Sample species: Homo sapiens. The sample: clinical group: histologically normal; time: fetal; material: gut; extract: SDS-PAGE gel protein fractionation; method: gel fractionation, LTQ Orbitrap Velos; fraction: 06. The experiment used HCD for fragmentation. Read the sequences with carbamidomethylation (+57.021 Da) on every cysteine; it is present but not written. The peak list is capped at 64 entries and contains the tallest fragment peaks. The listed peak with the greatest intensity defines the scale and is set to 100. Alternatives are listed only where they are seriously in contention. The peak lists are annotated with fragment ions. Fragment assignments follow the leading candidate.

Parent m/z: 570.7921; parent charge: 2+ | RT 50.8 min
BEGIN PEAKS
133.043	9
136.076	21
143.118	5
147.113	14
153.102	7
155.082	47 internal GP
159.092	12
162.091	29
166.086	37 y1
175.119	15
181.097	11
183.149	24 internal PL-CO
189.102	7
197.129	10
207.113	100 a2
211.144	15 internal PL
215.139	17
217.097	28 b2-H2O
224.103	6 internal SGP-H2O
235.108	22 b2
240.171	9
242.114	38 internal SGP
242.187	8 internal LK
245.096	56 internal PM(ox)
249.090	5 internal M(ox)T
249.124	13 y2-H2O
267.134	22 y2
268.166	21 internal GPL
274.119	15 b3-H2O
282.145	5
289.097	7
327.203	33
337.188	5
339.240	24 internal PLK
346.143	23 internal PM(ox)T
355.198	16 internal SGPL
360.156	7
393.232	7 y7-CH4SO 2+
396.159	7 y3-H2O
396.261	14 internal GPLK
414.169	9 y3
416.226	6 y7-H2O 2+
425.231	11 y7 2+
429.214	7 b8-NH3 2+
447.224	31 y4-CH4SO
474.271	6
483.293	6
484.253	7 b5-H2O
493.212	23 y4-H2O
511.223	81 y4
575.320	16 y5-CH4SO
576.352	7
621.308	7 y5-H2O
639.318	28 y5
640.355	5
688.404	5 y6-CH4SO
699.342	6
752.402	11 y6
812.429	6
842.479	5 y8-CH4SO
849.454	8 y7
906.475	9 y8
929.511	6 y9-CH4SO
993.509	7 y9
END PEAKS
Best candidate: FSGPLKPM(ox)TF (confidence 99%)
Modified residues: oxidation on M8
Monoisotopic mass: 1139.5685 Da
Source protein: Cadherin-17 (CDH17, Q12864)
Residues whose order the peaks leave open: none